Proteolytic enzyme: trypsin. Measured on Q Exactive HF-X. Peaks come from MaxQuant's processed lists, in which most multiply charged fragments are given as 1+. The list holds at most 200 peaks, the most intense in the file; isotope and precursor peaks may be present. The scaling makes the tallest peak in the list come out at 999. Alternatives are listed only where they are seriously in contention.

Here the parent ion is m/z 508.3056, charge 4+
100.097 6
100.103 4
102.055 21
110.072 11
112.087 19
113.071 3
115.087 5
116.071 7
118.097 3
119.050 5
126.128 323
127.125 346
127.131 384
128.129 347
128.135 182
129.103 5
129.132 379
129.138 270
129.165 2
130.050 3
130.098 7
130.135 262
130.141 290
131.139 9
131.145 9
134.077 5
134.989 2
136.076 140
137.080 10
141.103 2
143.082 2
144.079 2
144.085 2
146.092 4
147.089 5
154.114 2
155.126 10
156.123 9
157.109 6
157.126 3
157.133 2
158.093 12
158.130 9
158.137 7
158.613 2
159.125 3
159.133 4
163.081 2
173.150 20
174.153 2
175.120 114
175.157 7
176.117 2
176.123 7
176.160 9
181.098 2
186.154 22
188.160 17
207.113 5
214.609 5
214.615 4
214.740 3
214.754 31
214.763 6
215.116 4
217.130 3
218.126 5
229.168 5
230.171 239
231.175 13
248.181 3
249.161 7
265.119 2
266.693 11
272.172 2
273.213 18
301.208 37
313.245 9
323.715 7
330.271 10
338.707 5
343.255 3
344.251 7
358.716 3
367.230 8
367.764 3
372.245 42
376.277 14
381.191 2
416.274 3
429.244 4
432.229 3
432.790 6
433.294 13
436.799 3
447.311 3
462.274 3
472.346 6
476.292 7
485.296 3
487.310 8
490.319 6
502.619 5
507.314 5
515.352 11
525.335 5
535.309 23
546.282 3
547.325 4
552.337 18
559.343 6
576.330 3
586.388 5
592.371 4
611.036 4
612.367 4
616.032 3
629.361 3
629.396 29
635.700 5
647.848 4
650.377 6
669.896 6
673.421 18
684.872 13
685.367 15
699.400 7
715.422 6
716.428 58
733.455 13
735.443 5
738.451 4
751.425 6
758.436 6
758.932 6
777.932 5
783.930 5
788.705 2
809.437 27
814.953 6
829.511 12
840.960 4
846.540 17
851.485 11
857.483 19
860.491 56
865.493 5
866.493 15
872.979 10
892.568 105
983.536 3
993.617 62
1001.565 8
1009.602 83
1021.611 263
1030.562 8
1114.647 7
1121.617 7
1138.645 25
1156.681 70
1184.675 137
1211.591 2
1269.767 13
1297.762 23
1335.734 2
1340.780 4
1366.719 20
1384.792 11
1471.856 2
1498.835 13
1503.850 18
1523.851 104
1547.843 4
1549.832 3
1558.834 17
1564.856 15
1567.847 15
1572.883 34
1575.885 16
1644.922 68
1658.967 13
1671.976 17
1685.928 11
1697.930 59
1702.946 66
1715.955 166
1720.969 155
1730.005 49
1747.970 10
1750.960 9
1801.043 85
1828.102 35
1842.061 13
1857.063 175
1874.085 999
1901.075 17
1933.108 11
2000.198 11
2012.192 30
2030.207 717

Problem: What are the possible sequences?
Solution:
- (tmt)-AAYK(tmt)EYISNK(tmt)R - 0.99

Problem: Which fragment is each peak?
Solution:
mz,ion
102.055,immonium E
112.087,immonium R-NH3
126.128,reporter ion
127.125,reporter ion
127.131,reporter ion
128.129,reporter ion
128.135,reporter ion
129.132,reporter ion
129.138,reporter ion
130.135,reporter ion
130.141,reporter ion
131.139,reporter ion
131.145,reporter ion
136.076,immonium Y
137.080,immonium Y iso1
157.109,y(1)-H2O
158.093,y(1)-NH3
175.120,y(1)
176.123,y(1) iso1
230.171,intact tag
231.175,intact tag iso1
266.693,y(2) 2+
273.213,a(1)
301.208,b(1)
323.715,y(3) 2+
344.251,a(2)
358.716,y(4)-NH3 2+
367.230,y(4) 2+
372.245,b(2)
515.352,y(2)-NH3
535.309,b(3)
559.343,int SNK(tmt)
592.371,int AYK(tmt)
629.396,y(3)-NH3
650.377,int YK(tmt)E
716.428,y(4)-NH3
733.455,y(4)
829.511,y(5)-NH3
846.540,y(5)
892.568,b(4)
993.617,a(5)
1009.602,y(6)
1021.611,b(5)
1121.617,y(7)-NH3
1138.645,y(7)
1156.681,a(6)
1184.675,b(6)
1269.767,a(7)
1297.762,b(7)
1384.792,b(8)
1498.835,b(9)
1658.967,y(9)
1730.005,y(10)
2030.207,precursor

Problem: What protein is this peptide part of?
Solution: Nucleolar transcription factor 1 (UBTF, P17480), residues 643 to 653.

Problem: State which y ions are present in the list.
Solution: y1, y2, y3, y4, y5, y6, y7, y9 and y10.